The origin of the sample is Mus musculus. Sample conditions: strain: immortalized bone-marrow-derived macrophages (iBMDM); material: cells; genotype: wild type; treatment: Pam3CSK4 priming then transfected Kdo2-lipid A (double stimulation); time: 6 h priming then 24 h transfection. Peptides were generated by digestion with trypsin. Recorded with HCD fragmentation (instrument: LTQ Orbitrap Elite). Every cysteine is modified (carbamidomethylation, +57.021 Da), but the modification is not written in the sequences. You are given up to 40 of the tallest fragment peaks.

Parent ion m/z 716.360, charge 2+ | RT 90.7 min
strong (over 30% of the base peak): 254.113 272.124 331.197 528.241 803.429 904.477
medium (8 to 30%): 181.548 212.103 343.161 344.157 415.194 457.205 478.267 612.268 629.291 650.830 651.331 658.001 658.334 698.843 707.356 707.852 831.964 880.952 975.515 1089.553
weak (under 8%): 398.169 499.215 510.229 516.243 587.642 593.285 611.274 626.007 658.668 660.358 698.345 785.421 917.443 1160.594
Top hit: [+42.0106]-ATGANATPLDFPSK
Conf.: confident
Could also be: none
Mods: acetylation on the N-terminus | Calculated monoisotopic mass: 1430.7042 Da | Intensity explained: 76% | From protein: Splicing factor 1 (Sf1, Q64213) | Residues: 2-15 | Species: Mus musculus | Precursor neutral mass: 1430.705 Da | Residues the ladder does not order: A1-G3, P8-D10, P12-K14
Peak assignments: 331.197 y3+ | 478.267 y4+ | 803.429 y7+ | 904.477 y8+ | 975.515 y9+ | 1089.553 y10+ | 1160.594 y11+ | 272.124 b3+ | 343.161 b4+ | 457.205 b5+ | 528.241 b6+ | 629.291 b7+ | 785.421 y7-H2O+ | 650.830 y13-H2O++ | 254.113 b3-H2O+ | 510.229 b6-H2O+ | 611.274 b7-H2O+ | 612.268 b7-NH3+ | 707.356 precursor-H2O++ | 707.852 precursor-NH3++ | 344.157 int TGAN | 651.331 y13-H2O++ isotope